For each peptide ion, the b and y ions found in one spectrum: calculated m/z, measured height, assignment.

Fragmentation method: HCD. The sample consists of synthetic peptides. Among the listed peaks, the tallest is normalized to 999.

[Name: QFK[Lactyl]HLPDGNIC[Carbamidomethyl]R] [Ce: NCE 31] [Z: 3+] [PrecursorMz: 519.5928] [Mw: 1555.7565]
Product m/z, Abundance, annotation
175.119, 999, y1
276.134, 163, b2
307.158, 62, b4(2+)
310.153, 171, y5(2+)
367.666, 38, y6(2+)
412.227, 10, b6(2+)
476.250, 275, b3
498.251, 32, b8(2+)
613.309, 393, b4
619.298, 205, y5
714.856, 566, y11(2+)
726.393, 141, b5
823.446, 28, b6

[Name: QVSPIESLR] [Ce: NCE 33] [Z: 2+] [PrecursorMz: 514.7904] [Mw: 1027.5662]
Product m/z, Abundance, annotation
175.119, 204, y1
228.134, 104, b2
288.203, 53, y2
315.166, 53, b3
357.711, 346, y6(2+)
375.235, 182, y3
401.227, 70, y7(2+)
504.278, 402, y4
617.362, 235, y5
714.414, 661, y6
801.446, 999, y7
900.515, 68, y8

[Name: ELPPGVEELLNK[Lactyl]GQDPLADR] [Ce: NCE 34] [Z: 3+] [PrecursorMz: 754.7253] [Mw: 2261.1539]
Product m/z, Abundance, annotation
175.119, 309, y1
243.134, 106, b2
286.164, 83, y5(2+)
290.146, 107, y2
361.183, 138, y3
474.267, 45, y4
571.320, 999, y5
686.347, 185, y6
696.374, 92, b12(2+)
722.372, 218, b7
814.405, 96, y7
851.415, 71, b8
871.427, 544, y8
1010.521, 84, y18(2+)
1071.543, 50, y9
1185.586, 152, y10
1298.670, 48, y11